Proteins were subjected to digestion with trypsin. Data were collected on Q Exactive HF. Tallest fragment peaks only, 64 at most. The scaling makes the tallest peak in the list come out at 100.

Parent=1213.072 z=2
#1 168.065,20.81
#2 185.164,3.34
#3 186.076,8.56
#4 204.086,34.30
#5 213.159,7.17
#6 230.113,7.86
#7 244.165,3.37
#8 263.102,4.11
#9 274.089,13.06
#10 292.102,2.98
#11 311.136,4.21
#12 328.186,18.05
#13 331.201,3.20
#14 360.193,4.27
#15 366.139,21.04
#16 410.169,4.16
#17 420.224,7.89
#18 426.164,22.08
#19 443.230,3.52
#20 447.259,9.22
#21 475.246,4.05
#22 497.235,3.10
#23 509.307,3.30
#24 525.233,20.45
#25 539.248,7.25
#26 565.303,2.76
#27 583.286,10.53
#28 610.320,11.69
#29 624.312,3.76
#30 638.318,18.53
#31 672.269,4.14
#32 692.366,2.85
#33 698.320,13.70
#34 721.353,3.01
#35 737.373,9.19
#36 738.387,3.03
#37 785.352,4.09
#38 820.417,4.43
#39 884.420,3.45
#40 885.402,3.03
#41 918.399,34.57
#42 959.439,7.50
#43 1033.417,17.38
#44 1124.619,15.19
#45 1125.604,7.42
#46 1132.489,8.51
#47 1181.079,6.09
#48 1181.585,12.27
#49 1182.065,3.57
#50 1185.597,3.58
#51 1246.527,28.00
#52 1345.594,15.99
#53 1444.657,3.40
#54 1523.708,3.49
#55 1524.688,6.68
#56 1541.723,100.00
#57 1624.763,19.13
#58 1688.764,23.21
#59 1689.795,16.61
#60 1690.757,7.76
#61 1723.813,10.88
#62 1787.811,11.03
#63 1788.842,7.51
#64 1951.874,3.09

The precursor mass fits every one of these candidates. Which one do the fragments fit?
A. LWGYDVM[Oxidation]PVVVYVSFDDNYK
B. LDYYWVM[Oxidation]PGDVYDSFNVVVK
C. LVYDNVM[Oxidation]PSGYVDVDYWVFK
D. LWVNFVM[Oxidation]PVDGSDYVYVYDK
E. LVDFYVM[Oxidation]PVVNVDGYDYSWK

E - LVDFYVM[Oxidation]PVVNVDGYDYSWK.

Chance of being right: 0.99
Peak assignments:
m/z 420.224: y3
m/z 583.286: y4
m/z 698.320: y5
m/z 918.399: y7
m/z 1033.417: y8
m/z 1132.489: y9
m/z 1246.527: y10
m/z 1345.594: y11
m/z 1444.657: y12
m/z 1541.723: y13
m/z 1688.764: y14
m/z 1787.811: y15
m/z 213.159: b2
m/z 328.186: b3
m/z 638.318: b5
m/z 884.420: b7
m/z 1523.708: y13-H2O
m/z 1524.688: y13-NH3
m/z 1624.763: y14-CH4SO
m/z 885.402: y15-H2O++
m/z 820.417: b7-CH4SO
m/z 185.164: a2
m/z 610.320: a5
m/z 1181.079: precursor-CH4SO++
m/z 263.102: int DF
m/z 311.136: int FY
m/z 426.164: int DFY
m/z 443.230: int VM[Oxidation]PV
m/z 509.307: int PVVNV
m/z 525.233: int VDFY
m/z 1181.585: precursor-CH4SO++ isotope